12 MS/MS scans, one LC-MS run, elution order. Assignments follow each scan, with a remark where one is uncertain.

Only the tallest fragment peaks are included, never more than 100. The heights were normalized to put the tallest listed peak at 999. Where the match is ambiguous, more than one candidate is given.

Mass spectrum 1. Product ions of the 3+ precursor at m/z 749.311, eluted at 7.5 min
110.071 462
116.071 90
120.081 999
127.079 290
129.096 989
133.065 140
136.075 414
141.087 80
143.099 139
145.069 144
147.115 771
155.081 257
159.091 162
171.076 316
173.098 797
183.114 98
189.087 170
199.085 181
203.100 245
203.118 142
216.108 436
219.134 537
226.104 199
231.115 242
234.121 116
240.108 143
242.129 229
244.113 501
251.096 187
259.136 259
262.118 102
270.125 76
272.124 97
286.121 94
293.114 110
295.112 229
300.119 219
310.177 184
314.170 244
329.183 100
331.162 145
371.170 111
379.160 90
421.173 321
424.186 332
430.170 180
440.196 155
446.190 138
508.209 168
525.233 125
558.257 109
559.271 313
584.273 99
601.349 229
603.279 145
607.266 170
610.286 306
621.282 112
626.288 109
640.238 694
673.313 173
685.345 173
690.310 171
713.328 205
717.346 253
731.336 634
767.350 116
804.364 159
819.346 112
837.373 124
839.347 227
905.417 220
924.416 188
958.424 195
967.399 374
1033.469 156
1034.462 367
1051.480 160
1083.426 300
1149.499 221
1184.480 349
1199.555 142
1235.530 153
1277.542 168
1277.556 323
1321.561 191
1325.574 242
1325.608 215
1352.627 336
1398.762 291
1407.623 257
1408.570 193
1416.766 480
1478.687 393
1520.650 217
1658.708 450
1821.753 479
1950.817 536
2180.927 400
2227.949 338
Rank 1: FM[Oxidation]EYHISHTDENDGENYK as its M+1 isotope
Chance of being right: 99%
Other possibilities: none
Theoretical neutral mass: 2243.9066 Da; Measured neutral mass: 2244.911 Da (M+1 peak)
Explained peaks: {"110.071": "imm(H)", "120.081": "imm(F)", "136.075": "imm(Y)", "147.115": "y1", "231.115": "b2-CH4SO", "295.112": "b2", "310.177": "y2", "610.286": "y5", "819.346": "b6-H2O", "837.373": "b6", "839.347": "y7", "967.399": "y16-NH3++", "1083.426": "y9", "1184.480": "y10", "1277.542": "b10", "1408.570": "y12", "1658.708": "y14", "1821.753": "y15", "1950.817": "y16"}

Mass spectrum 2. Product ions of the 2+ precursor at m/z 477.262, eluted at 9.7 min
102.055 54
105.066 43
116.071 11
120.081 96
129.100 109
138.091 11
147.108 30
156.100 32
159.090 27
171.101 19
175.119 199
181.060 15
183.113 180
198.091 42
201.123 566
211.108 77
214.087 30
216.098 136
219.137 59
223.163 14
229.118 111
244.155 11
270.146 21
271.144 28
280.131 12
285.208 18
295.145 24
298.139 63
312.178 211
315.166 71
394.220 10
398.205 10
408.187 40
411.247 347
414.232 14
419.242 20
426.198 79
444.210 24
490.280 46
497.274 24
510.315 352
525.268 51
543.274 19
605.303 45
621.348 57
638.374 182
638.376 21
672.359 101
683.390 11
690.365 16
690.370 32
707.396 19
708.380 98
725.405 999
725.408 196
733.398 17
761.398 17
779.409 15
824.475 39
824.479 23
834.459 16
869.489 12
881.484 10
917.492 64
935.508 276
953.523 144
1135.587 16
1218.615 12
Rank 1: EVSQVVHR
Chance of being right: 99%
Other possibilities: none
Theoretical neutral mass: 952.5090 Da; Measured neutral mass: 952.509 Da; Peptide ends: one end was not made by the enzyme
Explained peaks: {"102.055": "a1", "175.119": "y1", "201.123": "a2", "211.108": "b2-H2O", "216.098": "internal SQ", "229.118": "b2", "298.139": "b3-H2O", "312.178": "y2", "315.166": "internal VSQ", "394.220": "y3-NH3", "411.247": "y3", "414.232": "internal VSQV", "426.198": "b4-H2O", "444.210": "b4", "510.315": "y4", "525.268": "b5-H2O", "543.274": "b5", "621.348": "y5-NH3", "638.374": "y5", "707.396": "y6-H2O", "708.380": "y6-NH3", "725.405": "y6", "761.398": "b7-H2O", "779.409": "b7", "824.475": "y7", "953.523": "prec"}

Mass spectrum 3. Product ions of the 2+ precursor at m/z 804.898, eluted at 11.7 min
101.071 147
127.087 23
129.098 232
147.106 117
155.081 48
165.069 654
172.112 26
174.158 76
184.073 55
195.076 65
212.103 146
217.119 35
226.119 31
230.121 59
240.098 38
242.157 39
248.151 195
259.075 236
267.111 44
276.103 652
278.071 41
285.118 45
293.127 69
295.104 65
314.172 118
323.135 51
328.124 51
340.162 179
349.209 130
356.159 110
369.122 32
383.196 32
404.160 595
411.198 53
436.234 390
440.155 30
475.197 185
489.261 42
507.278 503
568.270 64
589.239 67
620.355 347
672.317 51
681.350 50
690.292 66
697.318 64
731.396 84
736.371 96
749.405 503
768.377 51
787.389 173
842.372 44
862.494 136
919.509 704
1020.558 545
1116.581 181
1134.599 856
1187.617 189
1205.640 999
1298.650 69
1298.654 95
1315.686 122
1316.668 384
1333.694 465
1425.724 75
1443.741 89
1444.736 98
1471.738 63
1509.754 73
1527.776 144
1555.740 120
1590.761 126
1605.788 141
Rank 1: M[Oxidation]QQANTGIEIASTTK
Chance of being right: 99%
Other possibilities: none
Theoretical neutral mass: 1607.7825 Da; Measured neutral mass: 1607.781 Da; Peptide ends: one end was not made by the enzyme
Explained peaks: {"101.071": "imm(Q)", "212.103": "b2-CH4SO", "259.075": "b2-NH3", "276.103": "b2", "314.172": "internal EIA", "340.162": "b3-CH4SO", "349.209": "y3", "404.160": "b3", "411.198": "b4-CH4SO", "436.234": "y4", "475.197": "b4", "489.261": "y5-H2O", "507.278": "y5", "589.239": "b5", "620.355": "y6", "690.292": "b6", "731.396": "y7-H2O", "749.405": "y7", "842.372": "b8-H2O", "862.494": "y8", "919.509": "y9", "1020.558": "y10", "1116.581": "y11-H2O", "1134.599": "y11", "1187.617": "y12-H2O", "1205.640": "y12", "1315.686": "y13-H2O", "1316.668": "y13-NH3", "1333.694": "y13", "1443.741": "y14-H2O", "1444.736": "y14-NH3"}

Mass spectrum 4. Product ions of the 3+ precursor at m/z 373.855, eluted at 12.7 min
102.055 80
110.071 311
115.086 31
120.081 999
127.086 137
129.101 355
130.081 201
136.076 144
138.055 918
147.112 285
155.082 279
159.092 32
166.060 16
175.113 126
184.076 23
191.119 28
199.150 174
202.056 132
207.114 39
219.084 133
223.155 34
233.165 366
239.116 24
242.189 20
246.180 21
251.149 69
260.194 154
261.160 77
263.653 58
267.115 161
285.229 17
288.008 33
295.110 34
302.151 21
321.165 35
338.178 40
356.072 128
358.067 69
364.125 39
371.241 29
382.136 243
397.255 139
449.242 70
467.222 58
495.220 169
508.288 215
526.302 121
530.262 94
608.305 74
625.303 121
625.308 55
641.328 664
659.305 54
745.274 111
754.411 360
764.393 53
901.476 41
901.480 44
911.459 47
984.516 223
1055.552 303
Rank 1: AM[Oxidation]FIDEHLK
Chance of being right: 99%
Other possibilities: none
Theoretical neutral mass: 1118.5430 Da; Measured neutral mass: 1118.543 Da; Peptide ends: one end was not made by the enzyme
Explained peaks: {"102.055": "imm(E)", "110.071": "imm(H)", "120.081": "imm(F)", "129.101": "y1-H2O", "147.112": "y1", "155.082": "b2-CH4SO", "219.084": "b2", "260.194": "y2", "263.653": "y4++", "302.151": "b3-CH4SO", "321.165": "y5++", "364.125": "internal DEH-H2O", "382.136": "internal DEH", "397.255": "y3", "495.220": "internal IDEH", "508.288": "y4-H2O", "526.302": "y4", "530.262": "b5-CH4SO", "641.328": "y5", "659.305": "b6-CH4SO", "754.411": "y6", "901.476": "y7", "984.516": "y8-CH4SO"}

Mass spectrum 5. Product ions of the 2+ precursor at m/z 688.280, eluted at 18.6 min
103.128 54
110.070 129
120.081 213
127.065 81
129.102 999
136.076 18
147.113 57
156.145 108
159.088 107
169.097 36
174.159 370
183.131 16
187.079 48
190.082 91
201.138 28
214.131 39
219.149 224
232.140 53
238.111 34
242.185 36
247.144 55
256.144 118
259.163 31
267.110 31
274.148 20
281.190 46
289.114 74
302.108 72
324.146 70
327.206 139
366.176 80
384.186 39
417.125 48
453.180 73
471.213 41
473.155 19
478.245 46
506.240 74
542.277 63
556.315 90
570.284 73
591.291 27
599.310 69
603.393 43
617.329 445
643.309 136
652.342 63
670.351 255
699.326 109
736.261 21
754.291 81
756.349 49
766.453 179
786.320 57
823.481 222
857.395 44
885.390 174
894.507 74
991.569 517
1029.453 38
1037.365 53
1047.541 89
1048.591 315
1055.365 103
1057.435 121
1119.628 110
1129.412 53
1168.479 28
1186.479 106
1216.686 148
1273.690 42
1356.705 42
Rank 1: VFWHEGENGEDG
Chance of being right: 75%
Other possibilities: none
Measured neutral mass: 1374.545 Da
Explained peaks: {"110.070": "imm(H)", "120.081": "imm(F)", "219.149": "a2", "247.144": "b2", "570.284": "b4", "699.326": "b5", "756.349": "b6", "857.395": "a7", "885.390": "b7", "1129.412": "y10", "1168.479": "b10-NH3"}

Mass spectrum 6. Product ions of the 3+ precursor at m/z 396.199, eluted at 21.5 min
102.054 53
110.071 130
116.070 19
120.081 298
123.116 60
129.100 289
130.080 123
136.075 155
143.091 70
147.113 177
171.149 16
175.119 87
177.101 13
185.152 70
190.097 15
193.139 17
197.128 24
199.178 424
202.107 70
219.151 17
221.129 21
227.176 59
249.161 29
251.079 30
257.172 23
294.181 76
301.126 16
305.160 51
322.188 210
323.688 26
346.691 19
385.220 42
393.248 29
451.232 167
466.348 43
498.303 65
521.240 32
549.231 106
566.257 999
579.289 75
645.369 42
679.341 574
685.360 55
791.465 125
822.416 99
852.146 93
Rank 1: NTFHYEVFK as its M+2 isotope
Chance of being right: 80%
Other possibilities: none
Measured neutral mass: 1185.575 Da (M+2 peak)
Explained peaks: {"102.054": "imm(E)", "110.071": "imm(H)", "120.081": "imm(F)", "136.075": "imm(Y)", "147.113": "y1", "197.128": "y3++", "294.181": "y2", "393.248": "y3", "685.360": "y5", "822.416": "y6"}

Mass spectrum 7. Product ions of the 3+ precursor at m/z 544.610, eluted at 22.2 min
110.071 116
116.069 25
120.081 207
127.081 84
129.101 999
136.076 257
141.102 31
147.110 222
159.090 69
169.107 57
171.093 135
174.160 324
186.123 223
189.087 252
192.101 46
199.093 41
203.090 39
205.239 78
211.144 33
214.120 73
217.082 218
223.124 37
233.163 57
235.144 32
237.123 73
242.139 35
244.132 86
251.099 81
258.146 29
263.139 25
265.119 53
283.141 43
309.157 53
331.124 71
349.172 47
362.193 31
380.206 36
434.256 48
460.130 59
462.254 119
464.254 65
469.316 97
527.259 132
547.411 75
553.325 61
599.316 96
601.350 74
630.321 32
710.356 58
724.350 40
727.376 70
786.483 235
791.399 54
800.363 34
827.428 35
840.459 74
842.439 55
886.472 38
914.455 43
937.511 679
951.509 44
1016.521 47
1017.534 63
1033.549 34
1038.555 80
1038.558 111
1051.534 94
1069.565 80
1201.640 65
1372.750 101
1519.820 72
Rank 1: SENVYTPLQHISDK as its M+1 isotope
Chance of being right: 99%
Other possibilities: none
Theoretical neutral mass: 1629.7999 Da; Measured neutral mass: 1630.808 Da (M+1 peak)
Explained peaks: {"110.071": "imm(H)", "129.101": "y1-H2O", "136.076": "imm(Y)", "147.110": "y1", "189.087": "a2", "217.082": "b2", "244.132": "y2-H2O", "331.124": "b3", "349.172": "y3", "462.254": "y4", "599.316": "y5", "710.356": "y6-NH3", "727.376": "y6", "840.459": "y7", "937.511": "y8", "1038.558": "y9"}

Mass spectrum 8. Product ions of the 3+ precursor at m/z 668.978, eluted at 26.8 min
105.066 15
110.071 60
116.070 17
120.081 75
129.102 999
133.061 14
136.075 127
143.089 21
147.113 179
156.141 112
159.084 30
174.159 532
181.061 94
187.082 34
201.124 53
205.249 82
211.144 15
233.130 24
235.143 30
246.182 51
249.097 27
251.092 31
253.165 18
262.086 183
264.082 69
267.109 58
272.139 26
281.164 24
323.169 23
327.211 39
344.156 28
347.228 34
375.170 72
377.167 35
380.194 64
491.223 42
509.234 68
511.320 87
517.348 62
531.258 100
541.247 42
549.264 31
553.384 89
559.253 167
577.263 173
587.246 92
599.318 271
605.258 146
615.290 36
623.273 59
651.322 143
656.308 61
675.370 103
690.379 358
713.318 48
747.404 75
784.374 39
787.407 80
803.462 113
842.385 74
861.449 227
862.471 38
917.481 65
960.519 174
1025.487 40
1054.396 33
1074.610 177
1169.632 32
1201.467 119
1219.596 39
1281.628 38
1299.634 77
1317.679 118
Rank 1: EHIEFGEDDEISQQSLK as its M+1 isotope
Chance of being right: 99%
Other possibilities: none
Theoretical neutral mass: 2002.9120 Da; Measured neutral mass: 2003.912 Da (M+1 peak)
Explained peaks: {"110.071": "imm(H)", "120.081": "imm(F)", "129.102": "y1-H2O", "147.113": "y1", "249.097": "b2-H2O", "267.109": "b2", "347.228": "y3", "380.194": "b3", "491.223": "b4-H2O", "509.234": "b4", "656.308": "b5", "690.379": "y6", "713.318": "b6", "803.462": "y7", "1201.467": "b10"}

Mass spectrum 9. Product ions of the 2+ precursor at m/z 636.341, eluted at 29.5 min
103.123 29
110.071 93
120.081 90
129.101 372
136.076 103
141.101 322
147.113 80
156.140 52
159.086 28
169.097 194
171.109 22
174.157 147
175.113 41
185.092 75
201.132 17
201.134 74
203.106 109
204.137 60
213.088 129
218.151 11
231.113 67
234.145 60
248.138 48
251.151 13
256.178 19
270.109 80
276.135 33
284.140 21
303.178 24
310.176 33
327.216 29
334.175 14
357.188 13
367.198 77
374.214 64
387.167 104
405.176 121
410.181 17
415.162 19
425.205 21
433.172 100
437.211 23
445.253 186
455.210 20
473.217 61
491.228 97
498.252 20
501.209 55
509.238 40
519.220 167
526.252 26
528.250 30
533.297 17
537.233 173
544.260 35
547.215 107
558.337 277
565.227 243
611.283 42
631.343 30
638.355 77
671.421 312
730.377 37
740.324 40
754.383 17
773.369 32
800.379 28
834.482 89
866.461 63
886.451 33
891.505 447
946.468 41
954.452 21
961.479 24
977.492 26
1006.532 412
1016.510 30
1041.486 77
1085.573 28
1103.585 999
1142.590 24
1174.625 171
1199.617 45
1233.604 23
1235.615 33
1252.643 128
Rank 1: PAPDGYLLAAQR
Chance of being right: 99%
Other possibilities: none
Theoretical neutral mass: 1270.6670 Da; Measured neutral mass: 1270.667 Da
Explained peaks: {"136.076": "imm(Y)", "141.101": "a2", "169.097": "b2", "185.092": "internal PD-CO", "213.088": "internal PD", "248.138": "b3-H2O", "270.109": "internal PDG", "303.178": "y2", "334.175": "internal GYL", "357.188": "y3-NH3", "374.214": "y3", "433.172": "internal PDGY", "445.253": "y4", "558.337": "y5", "671.421": "y6", "834.482": "y7", "891.505": "y8", "1006.532": "y9", "1085.573": "y10-H2O", "1103.585": "y10", "1174.625": "y11"}

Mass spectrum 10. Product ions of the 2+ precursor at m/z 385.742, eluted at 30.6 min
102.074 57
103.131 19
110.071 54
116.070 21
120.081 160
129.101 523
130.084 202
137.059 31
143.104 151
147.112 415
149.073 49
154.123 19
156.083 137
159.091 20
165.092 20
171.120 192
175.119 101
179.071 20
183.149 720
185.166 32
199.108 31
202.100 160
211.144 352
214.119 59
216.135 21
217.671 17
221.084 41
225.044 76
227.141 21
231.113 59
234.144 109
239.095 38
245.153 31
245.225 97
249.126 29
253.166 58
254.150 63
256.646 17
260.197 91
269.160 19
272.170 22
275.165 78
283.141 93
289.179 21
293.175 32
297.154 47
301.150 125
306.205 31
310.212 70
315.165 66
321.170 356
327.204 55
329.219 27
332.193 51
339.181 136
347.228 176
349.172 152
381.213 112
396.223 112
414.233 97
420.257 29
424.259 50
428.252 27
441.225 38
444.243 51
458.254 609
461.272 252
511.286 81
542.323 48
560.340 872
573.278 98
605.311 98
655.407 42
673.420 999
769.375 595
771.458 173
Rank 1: PLVNSLK
Chance of being right: 99%
Other possibilities: none
Theoretical neutral mass: 769.4698 Da; Measured neutral mass: 769.469 Da; Peptide ends: one end was not made by the enzyme
Explained peaks: {"129.101": "y1-H2O", "130.084": "y1-NH3", "147.112": "y1", "183.149": "a2", "211.144": "b2", "214.119": "internal VN", "260.197": "y2", "283.141": "internal VNS-H2O", "297.154": "internal NSL-H2O", "301.150": "internal VNS", "310.212": "b3", "315.165": "internal NSL", "327.204": "internal LVN", "329.219": "y3-H2O", "347.228": "y3", "414.233": "internal LVNS", "424.259": "b4", "444.243": "y4-NH3", "461.272": "y4", "511.286": "b5", "560.340": "y5", "655.407": "y6-H2O", "673.420": "y6"}

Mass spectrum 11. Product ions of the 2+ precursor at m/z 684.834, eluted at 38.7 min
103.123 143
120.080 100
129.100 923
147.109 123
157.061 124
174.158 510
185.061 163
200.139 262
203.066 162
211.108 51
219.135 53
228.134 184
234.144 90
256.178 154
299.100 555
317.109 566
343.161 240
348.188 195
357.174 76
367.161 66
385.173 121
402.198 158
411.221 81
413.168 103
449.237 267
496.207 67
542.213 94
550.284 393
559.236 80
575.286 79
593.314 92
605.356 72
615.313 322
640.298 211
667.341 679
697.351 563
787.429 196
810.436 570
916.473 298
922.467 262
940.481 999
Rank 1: N[Deamidated]SNIELFTTNSK
Chance of being right: 95%
Other possibilities: none
Theoretical neutral mass: 1367.6569 Da; Measured neutral mass: 1367.653 Da
Explained peaks: {"120.080": "imm(F)", "203.066": "b2", "234.144": "y2", "299.100": "b3-H2O", "317.109": "b3", "348.188": "y3", "357.174": "internal NIE", "413.168": "b4-NH3", "449.237": "y4", "542.213": "b5-NH3", "550.284": "y5", "559.236": "b5", "697.351": "y6", "810.436": "y7"}

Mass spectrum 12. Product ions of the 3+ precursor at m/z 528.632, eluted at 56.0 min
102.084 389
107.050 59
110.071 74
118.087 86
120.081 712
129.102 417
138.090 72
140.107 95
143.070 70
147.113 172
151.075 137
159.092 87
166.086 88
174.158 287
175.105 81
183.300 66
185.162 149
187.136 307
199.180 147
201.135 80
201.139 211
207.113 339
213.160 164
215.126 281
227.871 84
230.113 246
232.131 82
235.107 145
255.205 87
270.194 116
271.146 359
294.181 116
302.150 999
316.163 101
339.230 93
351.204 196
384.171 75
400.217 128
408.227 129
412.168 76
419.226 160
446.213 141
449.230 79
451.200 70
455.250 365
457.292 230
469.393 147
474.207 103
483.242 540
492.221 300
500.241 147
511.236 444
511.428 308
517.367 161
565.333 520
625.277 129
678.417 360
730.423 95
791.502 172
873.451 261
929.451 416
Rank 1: VTQAAGYTLITIGFK as its M+1 isotope
Chance of being right: 99%
Other possibilities: none
Theoretical neutral mass: 1581.8766 Da; Measured neutral mass: 1582.874 Da (M+1 peak)
Explained peaks: {"120.081": "imm(F)", "129.102": "y1-H2O", "147.113": "y1", "294.181": "y2", "351.204": "y3", "400.217": "b4", "565.333": "y5", "678.417": "y6", "791.502": "y7"}

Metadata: Proteins were proteolysed with trypsin.